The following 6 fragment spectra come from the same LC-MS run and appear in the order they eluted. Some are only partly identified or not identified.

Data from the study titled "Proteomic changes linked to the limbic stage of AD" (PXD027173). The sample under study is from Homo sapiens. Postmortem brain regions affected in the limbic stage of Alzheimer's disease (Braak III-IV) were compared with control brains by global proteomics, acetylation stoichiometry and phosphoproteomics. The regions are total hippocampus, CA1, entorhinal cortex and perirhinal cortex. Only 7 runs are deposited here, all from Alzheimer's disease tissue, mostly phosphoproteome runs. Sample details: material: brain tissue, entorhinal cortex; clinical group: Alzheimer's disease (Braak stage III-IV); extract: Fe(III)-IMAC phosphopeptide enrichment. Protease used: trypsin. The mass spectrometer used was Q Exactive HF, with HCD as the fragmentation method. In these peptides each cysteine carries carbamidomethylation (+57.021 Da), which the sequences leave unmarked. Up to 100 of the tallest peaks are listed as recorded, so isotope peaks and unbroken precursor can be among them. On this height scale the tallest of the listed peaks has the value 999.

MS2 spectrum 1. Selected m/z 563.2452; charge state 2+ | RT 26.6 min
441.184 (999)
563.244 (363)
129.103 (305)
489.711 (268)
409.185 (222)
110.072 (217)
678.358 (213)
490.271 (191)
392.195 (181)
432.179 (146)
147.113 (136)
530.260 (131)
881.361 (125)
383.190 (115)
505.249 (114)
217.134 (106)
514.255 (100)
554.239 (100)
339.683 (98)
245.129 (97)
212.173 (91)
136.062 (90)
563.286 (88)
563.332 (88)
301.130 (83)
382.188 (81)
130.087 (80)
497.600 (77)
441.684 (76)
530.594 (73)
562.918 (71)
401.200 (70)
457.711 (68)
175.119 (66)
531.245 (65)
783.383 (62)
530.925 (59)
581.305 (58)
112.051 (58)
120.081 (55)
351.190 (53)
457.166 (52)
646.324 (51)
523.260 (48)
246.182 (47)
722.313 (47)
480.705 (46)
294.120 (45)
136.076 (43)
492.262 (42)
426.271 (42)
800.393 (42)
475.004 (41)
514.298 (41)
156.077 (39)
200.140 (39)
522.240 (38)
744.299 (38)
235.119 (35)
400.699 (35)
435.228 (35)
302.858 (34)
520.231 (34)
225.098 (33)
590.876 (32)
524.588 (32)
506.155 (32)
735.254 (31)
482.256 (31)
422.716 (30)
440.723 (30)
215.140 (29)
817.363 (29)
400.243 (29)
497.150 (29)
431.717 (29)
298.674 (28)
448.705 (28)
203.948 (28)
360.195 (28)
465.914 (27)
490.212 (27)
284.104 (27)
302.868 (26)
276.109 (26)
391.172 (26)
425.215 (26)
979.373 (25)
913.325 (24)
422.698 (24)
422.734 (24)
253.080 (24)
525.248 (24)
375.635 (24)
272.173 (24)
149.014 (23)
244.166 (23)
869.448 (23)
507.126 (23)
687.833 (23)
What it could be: {"FPHS[+79.9663]SPM[+15.9949]VK": "50%", "FPHSS[+79.9663]PM[+15.9949]VK": "45%"}
Neutral mass: 1124.476 Da
Peaks accounted for for the first candidate:
110.072  immonium H
120.081  immonium F
129.103  y1-H2O
130.087  y1-NH3
147.113  y1
217.134  a2
235.119  internal PH
245.129  b2
246.182  y2
382.188  b3
392.195  y7-H3PO4^2
409.185  y7-CH4SO^2
426.271  y4-CH4SO
432.179  y7-H2O^2
440.723  y8-H3PO4^2
441.184  y7^2
441.684  y7^2 iso1
457.711  y8-CH4SO^2
480.705  y8-H2O^2
489.711  y8^2
490.212  y8^2 iso1
490.271  y4
514.255  p-H3PO4^2
531.245  p-CH4SO^2
554.239  p-H2O^2
563.244  p^2
646.324  y6-H3PO4
744.299  y6
783.383  y7-H3PO4
817.363  y7-CH4SO
881.361  y7
979.373  b8

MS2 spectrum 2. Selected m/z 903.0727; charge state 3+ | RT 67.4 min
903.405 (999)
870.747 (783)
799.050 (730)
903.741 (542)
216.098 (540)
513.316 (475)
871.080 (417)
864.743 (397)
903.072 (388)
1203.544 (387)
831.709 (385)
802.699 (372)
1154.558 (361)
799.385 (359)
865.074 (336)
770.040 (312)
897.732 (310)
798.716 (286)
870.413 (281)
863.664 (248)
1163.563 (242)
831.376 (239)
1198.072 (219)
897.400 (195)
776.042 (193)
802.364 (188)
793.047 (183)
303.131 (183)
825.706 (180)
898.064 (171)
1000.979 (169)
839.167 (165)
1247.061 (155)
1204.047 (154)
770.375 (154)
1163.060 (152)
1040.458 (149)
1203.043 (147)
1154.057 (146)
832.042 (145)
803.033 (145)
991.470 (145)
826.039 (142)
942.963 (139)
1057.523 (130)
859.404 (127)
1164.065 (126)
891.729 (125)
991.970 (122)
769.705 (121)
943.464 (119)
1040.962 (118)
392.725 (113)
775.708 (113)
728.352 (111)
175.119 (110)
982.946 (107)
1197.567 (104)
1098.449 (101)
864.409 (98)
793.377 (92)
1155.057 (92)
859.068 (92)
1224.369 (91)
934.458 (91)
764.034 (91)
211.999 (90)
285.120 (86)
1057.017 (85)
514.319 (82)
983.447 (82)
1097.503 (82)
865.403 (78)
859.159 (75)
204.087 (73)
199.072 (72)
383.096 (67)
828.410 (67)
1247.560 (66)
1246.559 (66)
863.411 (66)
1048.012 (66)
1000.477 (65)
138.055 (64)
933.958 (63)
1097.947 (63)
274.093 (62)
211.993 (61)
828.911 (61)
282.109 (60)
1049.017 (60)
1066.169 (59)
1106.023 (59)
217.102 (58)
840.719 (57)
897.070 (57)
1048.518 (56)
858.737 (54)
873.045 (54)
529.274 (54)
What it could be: {"TNSPDLDT[+79.9663]QSLSHSSGTDRDPLQR": "90%", "TNSPDLDTQS[+79.9663]LSHSSGTDRDPLQR": "5%"}
Error: +3.0 ppm
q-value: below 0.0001
Neutral mass: 2706.196 Da
Peaks accounted for for the first candidate:
175.119  y1
199.072  b2-NH3
216.098  b2
217.102  b2 iso1
285.120  b3-H2O
303.131  b3
392.725  y6^2
513.316  y4
514.319  y4 iso1
529.274  y9^2
728.352  y13^2
802.364  y21^3
802.699  y21^3 iso1
803.033  y21^3 iso2
828.410  y15^2
828.911  y15^2 iso1
831.376  y22^3
831.709  y22^3 iso1
832.042  y22^3 iso2
870.413  p-H3PO4^3
870.747  p-H3PO4^3 iso1
871.080  p-H3PO4^3 iso2
897.070  p-H2O^3
897.400  p-NH3^3
897.732  p-NH3^3 iso1
898.064  p-NH3^3 iso2
903.072  p^3
903.405  p^3 iso1
903.741  p^3 iso2
933.958  y17-H3PO4^2
934.458  y17-H3PO4^2 iso1
982.946  y17^2
983.447  y17^2 iso1
991.470  y18-H3PO4^2
991.970  y18-H3PO4^2 iso1
1040.458  y18^2
1040.962  y18^2 iso1
1048.012  y19-H3PO4^2
1048.518  y19-H3PO4^2 iso1
1049.017  y19-H3PO4^2 iso2
1097.947  b20^2
1098.449  b20^2 iso1
1154.057  y21-H3PO4^2
1154.558  y21-H3PO4^2 iso1
1155.057  y21-H3PO4^2 iso2
1197.567  y22-H3PO4^2
1198.072  y22-H3PO4^2 iso1
1203.043  y21^2
1203.544  y21^2 iso1
1204.047  y21^2 iso2
1246.559  y22^2
1247.061  y22^2 iso1
1247.560  y22^2 iso2

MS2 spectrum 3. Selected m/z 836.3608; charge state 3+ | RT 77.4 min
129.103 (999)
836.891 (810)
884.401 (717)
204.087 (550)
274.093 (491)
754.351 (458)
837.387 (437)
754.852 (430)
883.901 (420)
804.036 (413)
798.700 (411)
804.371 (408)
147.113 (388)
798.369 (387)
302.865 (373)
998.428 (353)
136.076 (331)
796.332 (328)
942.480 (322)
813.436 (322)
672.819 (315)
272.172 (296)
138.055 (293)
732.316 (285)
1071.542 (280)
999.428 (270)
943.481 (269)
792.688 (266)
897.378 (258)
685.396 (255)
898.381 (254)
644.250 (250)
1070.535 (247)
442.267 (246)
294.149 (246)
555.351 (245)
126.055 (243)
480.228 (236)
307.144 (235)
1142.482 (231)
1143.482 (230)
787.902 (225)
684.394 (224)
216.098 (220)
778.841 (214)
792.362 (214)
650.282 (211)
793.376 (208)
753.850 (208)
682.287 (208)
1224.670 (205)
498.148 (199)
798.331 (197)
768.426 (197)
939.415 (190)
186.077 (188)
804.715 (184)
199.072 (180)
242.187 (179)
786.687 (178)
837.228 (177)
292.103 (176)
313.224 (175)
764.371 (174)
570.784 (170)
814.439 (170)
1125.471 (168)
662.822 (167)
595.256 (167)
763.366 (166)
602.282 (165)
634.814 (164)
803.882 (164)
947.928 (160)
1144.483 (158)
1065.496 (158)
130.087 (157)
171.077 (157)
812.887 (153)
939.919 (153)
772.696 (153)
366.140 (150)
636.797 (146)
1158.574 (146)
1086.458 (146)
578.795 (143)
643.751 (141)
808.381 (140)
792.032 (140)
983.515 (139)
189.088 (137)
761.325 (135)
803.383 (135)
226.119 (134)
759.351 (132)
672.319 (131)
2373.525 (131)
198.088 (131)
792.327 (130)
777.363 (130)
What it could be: {"KIAELEEEQS[+79.9663]QGSTTNSDWM[+15.9949]K": "98%"}
Error: +1.4 ppm
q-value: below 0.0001
Neutral mass: 2506.061 Da
Peaks accounted for:
129.103  y1-H2O
130.087  y1-NH3
147.113  y1
242.187  b2
294.149  y2
313.224  b3
442.267  b4
480.228  y3
555.351  b5
595.256  y4
662.822  b12-H3PO4^2
682.287  y5
684.394  b6
796.332  y6
813.436  b7
814.439  b7 iso1
897.378  y7
898.381  y7 iso1
942.480  b8
943.481  b8 iso1
998.428  y8
999.428  y8 iso1
1070.535  b9
1071.542  b9 iso1
1142.482  y10
1143.482  y10 iso1
1144.483  y10 iso2

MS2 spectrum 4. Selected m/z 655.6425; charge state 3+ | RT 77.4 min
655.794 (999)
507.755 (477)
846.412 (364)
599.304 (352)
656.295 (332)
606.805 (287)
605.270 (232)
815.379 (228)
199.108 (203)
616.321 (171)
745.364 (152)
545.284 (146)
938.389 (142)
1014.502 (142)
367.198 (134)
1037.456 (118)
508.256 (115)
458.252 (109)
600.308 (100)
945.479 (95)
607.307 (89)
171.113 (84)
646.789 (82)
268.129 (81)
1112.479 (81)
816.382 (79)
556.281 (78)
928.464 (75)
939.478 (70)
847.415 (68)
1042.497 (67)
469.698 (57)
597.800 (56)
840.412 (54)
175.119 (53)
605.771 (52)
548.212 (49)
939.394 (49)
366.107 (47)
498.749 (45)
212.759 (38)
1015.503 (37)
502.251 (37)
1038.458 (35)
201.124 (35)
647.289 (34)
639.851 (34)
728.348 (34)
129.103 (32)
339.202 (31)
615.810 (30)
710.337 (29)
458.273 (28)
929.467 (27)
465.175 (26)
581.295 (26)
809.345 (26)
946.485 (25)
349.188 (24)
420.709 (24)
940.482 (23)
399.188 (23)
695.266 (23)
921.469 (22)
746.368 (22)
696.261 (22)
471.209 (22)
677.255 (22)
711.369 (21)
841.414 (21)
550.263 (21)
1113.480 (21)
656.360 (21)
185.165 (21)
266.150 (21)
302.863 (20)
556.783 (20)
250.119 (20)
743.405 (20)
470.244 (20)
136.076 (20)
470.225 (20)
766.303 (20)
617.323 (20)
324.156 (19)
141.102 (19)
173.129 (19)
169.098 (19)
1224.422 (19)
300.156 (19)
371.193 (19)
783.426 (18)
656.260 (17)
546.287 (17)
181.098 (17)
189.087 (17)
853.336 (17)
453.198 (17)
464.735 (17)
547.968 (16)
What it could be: {"SS[+79.9663]PKSEIEVISEPPEEK": "50%", "S[+79.9663]SPKSEIEVISEPPEEK": "40%", "SSPKS[+79.9663]EIEVISEPPEEK": "5%"}
Neutral mass: 1963.906 Da
Peaks accounted for for the first candidate:
129.103  y1-H2O
300.156  y5^2
324.156  internal EPP
399.188  y7-H2O^2
420.709  b8-H3PO4^2
453.198  internal EPPE
464.735  y8^2
469.698  b8^2
470.244  b9-H3PO4^2
502.251  y4
581.295  y5-H2O
599.304  y5
600.308  y5 iso1
710.337  y6-H2O
711.369  b7-H3PO4
728.348  y6
809.345  b7
815.379  y7
816.382  y7 iso1
840.412  b8-H3PO4
841.414  b8-H3PO4 iso1
928.464  y8
929.467  y8 iso1
938.389  b8
939.394  b8 iso1
939.478  b9-H3PO4
940.482  b9-H3PO4 iso1
1037.456  b9
1038.458  b9 iso1

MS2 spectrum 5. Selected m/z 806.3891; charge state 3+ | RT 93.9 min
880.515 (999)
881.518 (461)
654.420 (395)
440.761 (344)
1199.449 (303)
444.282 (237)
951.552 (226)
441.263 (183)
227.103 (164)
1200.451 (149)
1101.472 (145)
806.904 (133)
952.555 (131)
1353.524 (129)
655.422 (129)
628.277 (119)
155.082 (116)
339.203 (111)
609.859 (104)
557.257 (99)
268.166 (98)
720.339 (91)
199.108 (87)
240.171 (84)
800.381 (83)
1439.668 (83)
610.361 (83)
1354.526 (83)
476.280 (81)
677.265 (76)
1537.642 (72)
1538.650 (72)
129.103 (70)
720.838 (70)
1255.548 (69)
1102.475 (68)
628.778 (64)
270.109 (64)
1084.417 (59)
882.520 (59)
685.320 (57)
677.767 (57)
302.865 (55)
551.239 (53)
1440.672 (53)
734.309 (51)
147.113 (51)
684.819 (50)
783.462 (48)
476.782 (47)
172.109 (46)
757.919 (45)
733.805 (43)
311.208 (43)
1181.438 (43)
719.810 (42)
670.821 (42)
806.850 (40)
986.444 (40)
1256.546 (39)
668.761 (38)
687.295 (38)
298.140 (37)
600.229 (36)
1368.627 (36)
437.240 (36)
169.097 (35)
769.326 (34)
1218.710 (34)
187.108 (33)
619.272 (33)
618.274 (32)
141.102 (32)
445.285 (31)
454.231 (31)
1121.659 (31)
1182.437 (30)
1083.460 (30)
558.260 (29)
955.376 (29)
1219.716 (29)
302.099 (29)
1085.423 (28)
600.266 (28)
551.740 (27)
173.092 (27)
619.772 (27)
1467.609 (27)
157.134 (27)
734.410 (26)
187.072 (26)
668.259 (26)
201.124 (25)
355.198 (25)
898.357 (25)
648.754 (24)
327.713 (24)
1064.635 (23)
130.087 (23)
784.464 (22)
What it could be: {"KGSSEES[+79.9663]LGEDPGLAPEPLPTVK": "90%"}
Error: +1.8 ppm
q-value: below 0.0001
Neutral mass: 2416.145 Da
Peaks accounted for:
129.103  y1-H2O
130.087  y1-NH3
147.113  y1
155.082  internal PG
169.097  b2-NH3
187.072  internal GE
199.108  internal PT
201.124  internal TV
227.103  internal PE
268.166  internal PGL
270.109  internal DPG
298.140  internal APE
302.099  internal GED
327.713  y6^2
339.203  internal PGLA
437.240  internal PEPL
440.761  y8^2
441.263  y8^2 iso1
444.282  y4
445.285  y4 iso1
476.280  y9^2
476.782  y9^2 iso1
551.239  b11-H3PO4^2
551.740  b11-H3PO4^2 iso1
600.229  b11^2
600.266  b6-H2O
609.859  y12^2
610.361  y12^2 iso1
618.274  b6
628.277  b13-H3PO4^2
628.778  b13-H3PO4^2 iso1
648.754  b12^2
654.420  y6
655.422  y6 iso1
668.259  b13-H2O^2
668.761  b13-H2O^2 iso1
677.265  b13^2
677.767  b13^2 iso1
684.819  b14-H3PO4^2
685.320  b14-H3PO4^2 iso1
687.295  b7-H3PO4
720.339  b15-H3PO4^2
720.838  b15-H3PO4^2 iso1
733.805  b14^2
734.309  b14^2 iso1
769.326  b15^2
783.462  y7
784.464  y7 iso1
800.381  p-H2O^3
880.515  y8
881.518  y8 iso1
882.520  y8 iso2
898.357  b8
951.552  y9
952.555  y9 iso1
955.376  b9
986.444  b10-H3PO4
1064.635  y10
1084.417  b10
1085.423  b10 iso1
1101.472  b11-H3PO4
1102.475  b11-H3PO4 iso1
1121.659  y11
1181.438  b11-H2O
1182.437  b11-H2O iso1
1199.449  b11
1200.451  b11 iso1
1218.710  y12
1219.716  y12 iso1
1255.548  b13-H3PO4
1256.546  b13-H3PO4 iso1
1353.524  b13
1354.526  b13 iso1
1368.627  b14-H3PO4
1439.668  b15-H3PO4
1440.672  b15-H3PO4 iso1
1537.642  b15
1538.650  b15 iso1

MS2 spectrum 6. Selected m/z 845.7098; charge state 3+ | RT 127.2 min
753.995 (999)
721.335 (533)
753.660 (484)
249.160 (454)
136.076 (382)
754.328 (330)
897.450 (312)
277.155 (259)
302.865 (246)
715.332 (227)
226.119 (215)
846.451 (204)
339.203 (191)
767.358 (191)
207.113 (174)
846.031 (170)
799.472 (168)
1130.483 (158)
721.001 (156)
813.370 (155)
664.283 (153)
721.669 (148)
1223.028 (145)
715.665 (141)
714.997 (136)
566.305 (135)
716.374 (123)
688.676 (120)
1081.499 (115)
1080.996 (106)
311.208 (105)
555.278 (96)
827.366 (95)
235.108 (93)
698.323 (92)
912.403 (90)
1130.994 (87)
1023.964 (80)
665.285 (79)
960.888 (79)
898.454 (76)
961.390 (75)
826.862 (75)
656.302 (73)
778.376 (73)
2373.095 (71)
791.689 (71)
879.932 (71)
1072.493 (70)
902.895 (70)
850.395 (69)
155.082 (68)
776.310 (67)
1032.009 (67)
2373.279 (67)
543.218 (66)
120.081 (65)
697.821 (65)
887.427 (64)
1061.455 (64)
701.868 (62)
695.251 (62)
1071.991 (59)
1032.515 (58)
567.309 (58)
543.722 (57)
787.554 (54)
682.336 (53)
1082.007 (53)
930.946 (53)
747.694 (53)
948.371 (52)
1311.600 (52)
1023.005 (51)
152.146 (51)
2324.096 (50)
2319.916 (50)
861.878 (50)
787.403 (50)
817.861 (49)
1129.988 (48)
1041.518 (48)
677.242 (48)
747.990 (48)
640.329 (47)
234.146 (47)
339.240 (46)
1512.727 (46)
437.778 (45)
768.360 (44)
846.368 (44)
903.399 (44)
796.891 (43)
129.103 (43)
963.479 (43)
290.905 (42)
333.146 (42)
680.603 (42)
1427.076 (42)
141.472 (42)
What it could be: {"YLPGAITS[+79.9663]PDEHILT[+79.9663]PDSSFSK": "70%", "YLPGAIT[+79.9663]SPDEHILT[+79.9663]PDSSFSK": "20%"}
Neutral mass: 2534.108 Da
Peaks accounted for for the first candidate:
120.081  immonium F
129.103  y1-H2O
136.076  immonium Y
226.119  internal PGA
234.146  y2
249.160  a2
277.155  b2
339.203  internal LPGA
555.278  y5
656.302  y11^2
753.660  y20^3
753.995  y20^3 iso1
754.328  y20^3 iso2
767.358  y7
768.360  y7 iso1
817.861  y14-H2O^2
826.862  y14^2
827.366  y14^2 iso1
850.395  y8-H3PO4
948.371  y8
960.888  y16^2
961.390  y16^2 iso1
963.479  y9-H3PO4
1061.455  y9
1080.996  y20-H3PO4^2
1081.499  y20-H3PO4^2 iso1
1082.007  y20-H3PO4^2 iso2
1129.988  y20^2
1311.600  y11